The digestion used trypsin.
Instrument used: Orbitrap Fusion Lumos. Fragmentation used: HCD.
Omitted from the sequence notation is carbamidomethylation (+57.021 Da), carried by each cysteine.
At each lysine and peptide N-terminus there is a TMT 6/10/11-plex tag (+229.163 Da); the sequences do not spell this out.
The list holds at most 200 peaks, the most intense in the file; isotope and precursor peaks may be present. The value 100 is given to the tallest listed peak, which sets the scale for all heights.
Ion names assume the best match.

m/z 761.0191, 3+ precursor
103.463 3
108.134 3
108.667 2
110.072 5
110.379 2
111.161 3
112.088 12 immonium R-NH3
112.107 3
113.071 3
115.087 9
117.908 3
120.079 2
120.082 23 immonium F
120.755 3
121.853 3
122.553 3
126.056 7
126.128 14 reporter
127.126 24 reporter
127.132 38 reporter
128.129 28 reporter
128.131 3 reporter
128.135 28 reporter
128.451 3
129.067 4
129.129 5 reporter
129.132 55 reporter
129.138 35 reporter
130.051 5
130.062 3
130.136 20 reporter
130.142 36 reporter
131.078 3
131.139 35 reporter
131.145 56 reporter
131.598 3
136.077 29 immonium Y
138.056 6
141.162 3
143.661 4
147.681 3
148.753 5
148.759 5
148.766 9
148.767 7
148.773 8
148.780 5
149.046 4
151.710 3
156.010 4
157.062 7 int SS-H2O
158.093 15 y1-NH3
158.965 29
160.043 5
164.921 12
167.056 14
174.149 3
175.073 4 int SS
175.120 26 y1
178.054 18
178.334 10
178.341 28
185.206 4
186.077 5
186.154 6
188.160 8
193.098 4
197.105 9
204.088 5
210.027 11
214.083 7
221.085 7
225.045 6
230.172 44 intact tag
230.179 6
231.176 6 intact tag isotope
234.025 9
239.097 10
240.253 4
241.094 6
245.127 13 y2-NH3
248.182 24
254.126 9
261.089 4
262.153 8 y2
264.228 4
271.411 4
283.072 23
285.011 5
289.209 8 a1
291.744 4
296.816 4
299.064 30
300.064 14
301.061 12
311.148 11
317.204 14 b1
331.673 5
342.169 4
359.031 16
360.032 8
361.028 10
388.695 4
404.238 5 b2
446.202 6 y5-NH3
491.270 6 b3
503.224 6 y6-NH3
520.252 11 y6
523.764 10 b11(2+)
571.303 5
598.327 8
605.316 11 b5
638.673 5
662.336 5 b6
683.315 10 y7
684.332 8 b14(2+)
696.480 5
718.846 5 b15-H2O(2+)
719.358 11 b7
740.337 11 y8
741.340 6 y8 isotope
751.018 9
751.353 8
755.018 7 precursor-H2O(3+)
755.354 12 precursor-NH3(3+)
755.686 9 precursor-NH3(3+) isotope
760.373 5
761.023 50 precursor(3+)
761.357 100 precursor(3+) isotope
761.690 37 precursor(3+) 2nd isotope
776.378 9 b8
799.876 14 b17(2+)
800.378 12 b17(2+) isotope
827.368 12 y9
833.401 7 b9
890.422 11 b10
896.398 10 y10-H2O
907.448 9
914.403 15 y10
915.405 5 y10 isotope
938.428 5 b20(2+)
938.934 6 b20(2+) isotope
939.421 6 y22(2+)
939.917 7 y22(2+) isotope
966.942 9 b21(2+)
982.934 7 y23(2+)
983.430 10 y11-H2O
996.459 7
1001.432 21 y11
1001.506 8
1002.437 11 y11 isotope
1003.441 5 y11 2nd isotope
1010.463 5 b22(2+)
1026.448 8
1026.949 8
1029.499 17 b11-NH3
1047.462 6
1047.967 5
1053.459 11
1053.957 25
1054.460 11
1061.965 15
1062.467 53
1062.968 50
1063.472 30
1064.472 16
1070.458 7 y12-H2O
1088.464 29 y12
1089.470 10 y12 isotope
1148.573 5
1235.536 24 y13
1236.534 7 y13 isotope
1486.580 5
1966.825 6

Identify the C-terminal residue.
Arginine, i.e. R.

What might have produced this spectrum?
SSSGGGGGGGRFSSSSGYGGGSSR (very high, 99%)

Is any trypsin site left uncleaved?
1 (after R11).